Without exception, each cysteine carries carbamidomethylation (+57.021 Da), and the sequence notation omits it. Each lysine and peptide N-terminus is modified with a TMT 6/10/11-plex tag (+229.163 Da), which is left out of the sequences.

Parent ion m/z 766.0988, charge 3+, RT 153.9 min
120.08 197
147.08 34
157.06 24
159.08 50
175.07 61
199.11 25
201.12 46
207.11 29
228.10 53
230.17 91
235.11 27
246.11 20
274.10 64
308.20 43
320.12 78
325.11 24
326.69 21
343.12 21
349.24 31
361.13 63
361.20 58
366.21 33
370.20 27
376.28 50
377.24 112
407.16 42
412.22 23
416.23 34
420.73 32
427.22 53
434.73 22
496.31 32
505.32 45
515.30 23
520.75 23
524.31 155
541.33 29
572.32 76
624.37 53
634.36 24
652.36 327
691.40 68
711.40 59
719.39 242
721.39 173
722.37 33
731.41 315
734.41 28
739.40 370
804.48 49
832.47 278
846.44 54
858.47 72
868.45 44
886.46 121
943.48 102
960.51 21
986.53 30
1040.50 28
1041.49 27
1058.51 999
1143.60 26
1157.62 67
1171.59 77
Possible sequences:
1. ADVGFLPPLPTLDPEEK - high, 99%
Chemical formula: C101[13C]8H172N20[15N]2O31; Explained intensity: 31%; Bond coverage: 11 of 16; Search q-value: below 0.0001; Measured neutral mass: 2295.275 Da; Order not fixed by the main ion series: A1-D2, P7-L9, P10-L12
Peak assignments: 120.08 -> F immonium | 230.17 -> tag ion | 308.20 -> internal LPP | 366.21 -> y4++ | 376.28 -> y1 | 416.23 -> b2 | 427.22 -> internal PTLD | 505.32 -> y2 | 515.30 -> b3 | 572.32 -> b4 | 634.36 -> y3 | 691.40 -> a5 | 719.39 -> b5 | 731.41 -> y4 | 804.48 -> a6 | 832.47 -> b6 | 846.44 -> y5 | 1157.62 -> y8

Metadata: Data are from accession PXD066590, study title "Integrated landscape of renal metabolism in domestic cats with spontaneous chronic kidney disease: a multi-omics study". Origin (species): Felis catus. The sample: material: kidney cortex. Proteins were digested with trypsin. Measured on Orbitrap Fusion Lumos.